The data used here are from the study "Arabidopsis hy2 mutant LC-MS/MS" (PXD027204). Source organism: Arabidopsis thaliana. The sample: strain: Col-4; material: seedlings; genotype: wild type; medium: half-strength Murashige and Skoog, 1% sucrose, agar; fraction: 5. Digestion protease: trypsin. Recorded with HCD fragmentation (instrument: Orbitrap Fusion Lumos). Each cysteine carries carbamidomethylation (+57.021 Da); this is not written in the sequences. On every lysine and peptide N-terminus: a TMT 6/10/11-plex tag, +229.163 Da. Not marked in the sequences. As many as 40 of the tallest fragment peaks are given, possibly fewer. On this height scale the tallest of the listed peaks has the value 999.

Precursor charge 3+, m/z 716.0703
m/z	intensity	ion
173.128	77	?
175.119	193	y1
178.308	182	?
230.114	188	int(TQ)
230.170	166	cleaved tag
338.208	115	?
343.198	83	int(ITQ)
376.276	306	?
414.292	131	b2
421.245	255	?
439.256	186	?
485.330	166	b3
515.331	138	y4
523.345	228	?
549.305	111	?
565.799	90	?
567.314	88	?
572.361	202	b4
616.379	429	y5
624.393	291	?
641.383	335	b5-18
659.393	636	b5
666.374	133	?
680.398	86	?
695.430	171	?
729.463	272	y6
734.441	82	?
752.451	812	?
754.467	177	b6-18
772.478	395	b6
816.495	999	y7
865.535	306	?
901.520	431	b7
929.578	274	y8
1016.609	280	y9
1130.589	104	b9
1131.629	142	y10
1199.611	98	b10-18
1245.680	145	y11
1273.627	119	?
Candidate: AIASSLENDSLSITQLVR (prob. 99%)
Chemical formula: C89[13C]4H161N24[15N]O32
Calculated monoisotopic mass: 2145.1844 Da
Share of listed intensity explained: 62%
Backbone bonds with an ion: 14 of 17
Residues whose order the peaks leave open: A1-I2, Q15-V17